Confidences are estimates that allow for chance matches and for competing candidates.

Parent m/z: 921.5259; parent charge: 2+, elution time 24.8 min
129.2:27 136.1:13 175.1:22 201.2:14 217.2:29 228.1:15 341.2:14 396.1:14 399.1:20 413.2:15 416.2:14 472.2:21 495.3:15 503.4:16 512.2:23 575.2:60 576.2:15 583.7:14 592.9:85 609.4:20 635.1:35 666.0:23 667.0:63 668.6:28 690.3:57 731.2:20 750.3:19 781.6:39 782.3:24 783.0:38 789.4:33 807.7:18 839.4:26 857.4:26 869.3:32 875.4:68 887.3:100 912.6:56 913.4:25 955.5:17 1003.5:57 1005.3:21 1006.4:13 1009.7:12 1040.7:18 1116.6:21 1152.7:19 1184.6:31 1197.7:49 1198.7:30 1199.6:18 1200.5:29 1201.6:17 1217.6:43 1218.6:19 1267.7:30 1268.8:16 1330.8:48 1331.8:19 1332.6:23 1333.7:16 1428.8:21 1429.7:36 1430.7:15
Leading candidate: INGQVITIKGKN(deam)GELTR (0.98)
Modifications: deamidation on N12; Molecular formula: C79H140N24O26; Mass error: +0.1 ppm; Share of listed intensity explained: 42%; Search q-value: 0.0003; Measured neutral mass: 1841.037 Da; Order taken from the database: I1-N2, G3-Q4, G10-K11, G13-T16
Ions assigned:
mz,ion
875.4,y8
575.2,y5
690.3,y6
1003.5,y9
912.6,p-H2O^2+
1330.8,y12
1217.6,y11
1429.7,y13
1267.7,b12
857.4,y8-H2O
839.4,b8
512.2,b5
666.0,y12^2+
175.1,y1
1116.6,y10
609.4,y11^2+
1152.7,b11
1218.6,y11 iso1
1331.8,y12 iso1
1268.8,b12 iso1
495.3,b5-NH3
576.2,y5 iso1
1430.7,y13 iso1
228.1,b2
413.2,b4
396.1,b4-NH3

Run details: Peptides were generated by digestion with trypsin. The instrument was Orbitrap Fusion, and the fragmentation method was HCD. Low-resolution MS/MS; allow 0.5 m/z on fragment masses.